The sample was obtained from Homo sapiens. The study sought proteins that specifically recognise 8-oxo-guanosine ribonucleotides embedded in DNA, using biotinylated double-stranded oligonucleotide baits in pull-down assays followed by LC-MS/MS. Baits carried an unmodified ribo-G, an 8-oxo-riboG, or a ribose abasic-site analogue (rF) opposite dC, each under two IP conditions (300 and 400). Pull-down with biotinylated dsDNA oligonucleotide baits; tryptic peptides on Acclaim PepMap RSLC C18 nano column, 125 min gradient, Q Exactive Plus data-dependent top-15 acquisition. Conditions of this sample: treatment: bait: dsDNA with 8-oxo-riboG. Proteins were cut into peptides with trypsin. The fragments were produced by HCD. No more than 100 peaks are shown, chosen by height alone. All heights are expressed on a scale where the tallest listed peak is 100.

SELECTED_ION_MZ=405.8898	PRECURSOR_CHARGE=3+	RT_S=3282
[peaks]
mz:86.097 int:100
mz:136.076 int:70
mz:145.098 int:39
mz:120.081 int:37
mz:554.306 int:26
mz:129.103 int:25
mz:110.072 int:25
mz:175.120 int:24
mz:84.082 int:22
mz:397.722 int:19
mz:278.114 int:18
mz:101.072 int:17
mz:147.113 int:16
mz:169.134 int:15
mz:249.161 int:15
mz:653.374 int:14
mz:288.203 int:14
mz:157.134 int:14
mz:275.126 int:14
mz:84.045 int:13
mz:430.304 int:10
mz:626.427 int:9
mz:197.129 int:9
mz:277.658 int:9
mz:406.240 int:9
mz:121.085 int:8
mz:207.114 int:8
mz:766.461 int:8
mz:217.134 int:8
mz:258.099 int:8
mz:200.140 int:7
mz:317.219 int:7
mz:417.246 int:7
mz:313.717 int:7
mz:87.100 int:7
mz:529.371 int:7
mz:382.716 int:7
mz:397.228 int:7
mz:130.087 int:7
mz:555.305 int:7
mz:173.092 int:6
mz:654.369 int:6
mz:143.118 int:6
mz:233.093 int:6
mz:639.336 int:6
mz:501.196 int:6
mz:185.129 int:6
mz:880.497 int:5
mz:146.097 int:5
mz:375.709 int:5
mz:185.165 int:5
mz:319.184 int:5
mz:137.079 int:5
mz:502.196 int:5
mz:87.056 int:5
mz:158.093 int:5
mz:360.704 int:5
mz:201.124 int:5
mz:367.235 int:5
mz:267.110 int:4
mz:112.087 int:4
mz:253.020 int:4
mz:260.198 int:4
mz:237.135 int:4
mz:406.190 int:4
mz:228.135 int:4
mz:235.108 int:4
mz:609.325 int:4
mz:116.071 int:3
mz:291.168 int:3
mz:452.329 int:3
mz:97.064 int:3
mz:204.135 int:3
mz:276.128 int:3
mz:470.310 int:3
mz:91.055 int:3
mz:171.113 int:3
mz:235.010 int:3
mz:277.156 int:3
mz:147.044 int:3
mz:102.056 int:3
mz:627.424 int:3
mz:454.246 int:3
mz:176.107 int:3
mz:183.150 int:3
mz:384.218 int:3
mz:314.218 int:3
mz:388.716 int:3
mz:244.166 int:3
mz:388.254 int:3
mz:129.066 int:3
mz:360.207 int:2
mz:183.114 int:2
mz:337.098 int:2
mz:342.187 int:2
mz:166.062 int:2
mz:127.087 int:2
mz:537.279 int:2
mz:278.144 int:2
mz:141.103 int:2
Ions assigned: 175.120 (y1+ +R); 288.203 (y2+ +L); 417.246 (y3+ +E); 554.306 (y4+ +H); 277.658 (y4++); 653.374 (y5+ +V); 766.461 (y6+ +L); 880.497 (y7+ +N); 173.092 (b2+ +TA); 158.093 (y1-NH3+); 537.279 (y4-NH3+); 145.098 (a2+); 200.140 (NL-CO internal); 207.114 (AY-CO internal); 228.135 (NL internal); 235.108 (AY internal); 237.135 (VH internal); 267.110 (HE internal); 278.114 (YN internal); 84.045 (imm(E-H2O)); 86.097 (imm(L/I)); 87.056 (imm(N)); 102.056 (imm(E)); 110.072 (imm(H)); 112.087 (imm(R-NH3)); 136.076 (imm(Y)); 87.100 (imm(L/I) M+1); 137.079 (imm(Y) M+1); 555.305 (y4+ M+1)
Candidate peptides:
#1 TAYNLVHELR | 99%
Molecular formula: C54H86N16O16; Theoretical neutral mass: 1214.6408 Da; Mass error: +5.6 ppm; Share of listed intensity explained: 49%; Backbone bonds with an ion: 8 of 9; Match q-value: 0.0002; Source protein: Trafficking protein particle complex subunit 11 (TRAPPC11, Q7Z392); Position in protein: 249-258; Order not shown by the fragments: T1-A2